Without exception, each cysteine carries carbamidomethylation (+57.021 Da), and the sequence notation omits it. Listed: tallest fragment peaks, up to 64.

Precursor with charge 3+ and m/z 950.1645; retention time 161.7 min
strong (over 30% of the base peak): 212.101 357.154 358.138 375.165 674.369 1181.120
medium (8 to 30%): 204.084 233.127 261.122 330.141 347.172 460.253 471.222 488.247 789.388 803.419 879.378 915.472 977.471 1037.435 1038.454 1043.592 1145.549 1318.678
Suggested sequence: NPYLPPETITYLKDILTSN(+0.98)GIDIEK
Match confidence: very likely, 90%
Modified residues: deamidation on N19
Elemental formula: C130H206N28O43
Monoisotopic mass: 2847.4794 Da
Precursor mass error: -2.7 ppm
Explained intensity: 77%
Precursor neutral mass: 2847.472 Da
Fragment ions: 212.10 b2, 233.13 PY-CO internal, 261.12 PY internal, 347.17 a3, 357.15 b3-H2O, 358.14 b3-NH3, 375.17 b3, 460.25 a4, 471.22 b4-NH3, 488.25 b4, 674.37 y6, 789.39 y7, 977.47 y9, 1181.12 y21(2+), 1318.68 y12

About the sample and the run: The enzyme used for digestion was trypsin. Analysis was carried out on Q Exactive Plus.